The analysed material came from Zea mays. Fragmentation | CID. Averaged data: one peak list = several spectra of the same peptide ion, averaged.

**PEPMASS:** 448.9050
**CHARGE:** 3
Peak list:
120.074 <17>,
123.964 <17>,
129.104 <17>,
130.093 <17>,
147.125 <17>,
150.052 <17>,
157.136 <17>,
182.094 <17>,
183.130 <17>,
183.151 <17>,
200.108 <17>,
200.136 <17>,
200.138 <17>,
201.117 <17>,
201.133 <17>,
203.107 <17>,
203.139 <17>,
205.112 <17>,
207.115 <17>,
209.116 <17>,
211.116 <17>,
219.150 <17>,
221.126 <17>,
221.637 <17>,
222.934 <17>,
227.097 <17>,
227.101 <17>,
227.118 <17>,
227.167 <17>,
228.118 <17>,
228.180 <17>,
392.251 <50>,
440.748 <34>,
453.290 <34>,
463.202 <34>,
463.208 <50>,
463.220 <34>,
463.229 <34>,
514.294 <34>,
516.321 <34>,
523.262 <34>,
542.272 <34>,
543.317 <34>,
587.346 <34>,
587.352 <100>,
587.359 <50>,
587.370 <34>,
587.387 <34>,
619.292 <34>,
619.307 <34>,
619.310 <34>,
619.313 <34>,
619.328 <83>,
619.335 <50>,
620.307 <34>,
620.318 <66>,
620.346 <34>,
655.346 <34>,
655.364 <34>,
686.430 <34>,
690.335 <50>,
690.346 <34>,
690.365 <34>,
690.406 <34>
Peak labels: 463.220 (y4), 619.307 (y6), 690.346 (y7), 203.107 (b2), 542.272 (b5), 655.364 (b6), 129.104 (y1-18), 514.294 (a5)
Proposed peptide: TTEPLLAGVSNDK
Chance of being right: 0.90
Mods: none
Explained intensity: 13%
Bond coverage: 5 of 12